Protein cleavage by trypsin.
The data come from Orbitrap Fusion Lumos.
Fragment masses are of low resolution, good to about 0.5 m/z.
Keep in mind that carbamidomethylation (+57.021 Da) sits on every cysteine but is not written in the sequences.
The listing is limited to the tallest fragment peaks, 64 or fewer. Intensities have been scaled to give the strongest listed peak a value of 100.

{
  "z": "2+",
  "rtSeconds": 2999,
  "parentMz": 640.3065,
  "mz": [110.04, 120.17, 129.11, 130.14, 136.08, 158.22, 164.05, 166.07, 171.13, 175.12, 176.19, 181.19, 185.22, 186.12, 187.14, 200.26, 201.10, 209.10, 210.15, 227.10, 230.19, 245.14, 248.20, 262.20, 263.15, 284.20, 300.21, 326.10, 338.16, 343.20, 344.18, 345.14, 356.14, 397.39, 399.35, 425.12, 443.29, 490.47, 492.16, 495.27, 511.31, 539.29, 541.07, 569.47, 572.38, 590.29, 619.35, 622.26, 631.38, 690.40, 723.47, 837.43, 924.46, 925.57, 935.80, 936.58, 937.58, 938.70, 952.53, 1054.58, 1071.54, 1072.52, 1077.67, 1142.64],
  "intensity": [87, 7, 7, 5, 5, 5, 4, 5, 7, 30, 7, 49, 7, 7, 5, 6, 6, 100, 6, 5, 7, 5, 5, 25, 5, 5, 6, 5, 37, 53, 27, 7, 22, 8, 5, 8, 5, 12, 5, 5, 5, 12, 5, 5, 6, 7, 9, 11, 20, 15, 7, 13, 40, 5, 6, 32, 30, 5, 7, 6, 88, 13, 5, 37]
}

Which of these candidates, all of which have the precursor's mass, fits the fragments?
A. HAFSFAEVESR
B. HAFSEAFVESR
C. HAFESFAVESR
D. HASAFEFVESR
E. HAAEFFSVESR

Answer: A
The b and y ion matches total 13 for A, 11 for B, 9 for C, 6 for D and 6 for E.

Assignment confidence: very strong
What each peak is: 175.12 (y1); 262.20 (y2); 490.47 (y4); 619.35 (y5); 690.40 (y6); 837.43 (y7); 924.46 (y8); 1071.54 (y9); 1142.64 (y10); 209.10 (b2); 356.14 (b3); 443.29 (b4); 590.29 (b5); 158.22 (y1-NH3); 245.14 (y2-NH3); 1054.58 (y9-NH3); 338.16 (b3-H2O); 425.12 (b4-H2O); 572.38 (b5-H2O); 181.19 (a2); 631.38 (p-H2O 2+); 120.17 (imm. F); 925.57 (y8 isotope); 1072.52 (y9 isotope)